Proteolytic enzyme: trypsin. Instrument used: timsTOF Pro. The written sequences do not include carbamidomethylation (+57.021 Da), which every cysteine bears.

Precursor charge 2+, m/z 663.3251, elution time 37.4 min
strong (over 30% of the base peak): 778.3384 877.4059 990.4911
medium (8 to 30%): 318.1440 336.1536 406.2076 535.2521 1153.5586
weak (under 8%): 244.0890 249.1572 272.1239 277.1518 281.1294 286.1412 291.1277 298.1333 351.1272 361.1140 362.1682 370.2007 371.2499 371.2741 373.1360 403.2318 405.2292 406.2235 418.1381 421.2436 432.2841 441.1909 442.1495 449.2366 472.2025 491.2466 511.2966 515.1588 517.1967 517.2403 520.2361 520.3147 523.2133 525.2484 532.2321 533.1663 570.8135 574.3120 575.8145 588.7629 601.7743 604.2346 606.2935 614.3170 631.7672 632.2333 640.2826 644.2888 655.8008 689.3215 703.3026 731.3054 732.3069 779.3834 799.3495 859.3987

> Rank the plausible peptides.
ATYIVDGAECVK (99%)

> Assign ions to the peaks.
249.1572 YI-CO internal
272.1239 VDG internal
277.1518 YI internal
318.1440 b3-H2O
336.1536 b3
361.1140 AEC internal
373.1360 DGAE internal
406.2076 y3
418.1381 GAEC internal
421.2436 a4
449.2366 b4
491.2466 YIVD internal
517.2403 y4-H2O
535.2521 y4
606.2935 y5
778.3384 y7
859.3987 y8-H2O
877.4059 y8
990.4911 y9
1153.5586 y10

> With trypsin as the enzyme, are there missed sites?
None present.

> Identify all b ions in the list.
b3 and b4.